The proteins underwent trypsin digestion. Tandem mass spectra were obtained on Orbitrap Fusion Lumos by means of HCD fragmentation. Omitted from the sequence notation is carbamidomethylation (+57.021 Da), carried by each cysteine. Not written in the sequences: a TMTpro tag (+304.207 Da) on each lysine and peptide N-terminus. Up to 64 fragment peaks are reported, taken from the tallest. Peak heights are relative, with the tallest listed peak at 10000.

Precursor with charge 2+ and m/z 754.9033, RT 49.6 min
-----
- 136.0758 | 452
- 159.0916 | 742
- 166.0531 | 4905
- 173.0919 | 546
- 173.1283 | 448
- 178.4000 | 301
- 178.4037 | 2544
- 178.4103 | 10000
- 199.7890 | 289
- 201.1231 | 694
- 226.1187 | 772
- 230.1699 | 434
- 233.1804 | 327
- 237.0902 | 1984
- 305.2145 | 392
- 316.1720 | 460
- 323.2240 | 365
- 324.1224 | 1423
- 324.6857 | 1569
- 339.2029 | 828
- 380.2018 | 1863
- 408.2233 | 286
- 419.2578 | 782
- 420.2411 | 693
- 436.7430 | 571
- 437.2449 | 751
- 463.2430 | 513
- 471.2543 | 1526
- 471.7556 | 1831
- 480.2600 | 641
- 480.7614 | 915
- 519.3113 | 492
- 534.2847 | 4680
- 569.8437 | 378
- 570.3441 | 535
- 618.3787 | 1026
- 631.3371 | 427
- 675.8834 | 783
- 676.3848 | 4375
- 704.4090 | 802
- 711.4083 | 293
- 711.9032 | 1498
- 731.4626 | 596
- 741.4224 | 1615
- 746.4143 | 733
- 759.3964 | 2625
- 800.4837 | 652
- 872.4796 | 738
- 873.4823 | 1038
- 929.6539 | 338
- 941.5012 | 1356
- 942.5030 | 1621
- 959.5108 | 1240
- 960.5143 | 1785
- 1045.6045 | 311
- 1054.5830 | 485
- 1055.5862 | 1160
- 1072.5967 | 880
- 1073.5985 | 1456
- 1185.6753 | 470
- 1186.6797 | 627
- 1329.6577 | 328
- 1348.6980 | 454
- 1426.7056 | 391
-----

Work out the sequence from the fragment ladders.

Precursor m/z 754.9033, charge 2+, neutral mass 1507.792 Da.

y series read C-terminus first; origin at water plus a proton (19.018):
y1 166.0531: +147.0353 = M(+15.99)
y2 237.0902: +71.0371 = A
y3 324.1224: +87.0322 = S
Beyond the last y ion, up to the whole peptide (MH+): 1184.68 = an unresolved gap

Reading the b ions from the N-terminus, with a proton (1.007) as the start:
b1 419.2578: +418.2505 = N with the terminal +304.21
b2 534.2847: +115.0269 = D
b3 631.3371: +97.0524 = P
b4 759.3964: +128.0593 = Q
b5 872.4796: +113.0832 = L/I
b6 959.5108: +87.0312 = S
b7 1072.5967: +113.0859 = L/I
b8 1185.6753: +113.0786 = L/I
MH+ less water exceeds the last b ion by 305.11, corresponding to an unresolved gap

The peptide that matches is NDPQLSLISAM[Oxidation], with a calculated mass of 1507.788 Da. The ladders do not distinguish L from I.

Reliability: very strong
Peak labels: 166.0531 = y1, 237.0902 = y2, 324.1224 = y3, 419.2578 = b1, 534.2847 = b2, 631.3371 = b3, 759.3964 = b4, 872.4796 = b5, 959.5108 = b6, 1072.5967 = b7, 1185.6753 = b8, 173.0919 = y2-CH4SO, 941.5012 = b6-H2O, 1054.5830 = b7-H2O, 339.2029 = internal PQL, 305.2145 = intact tag, 942.5030 = b6-H2O+i, 1186.6797 = b8+i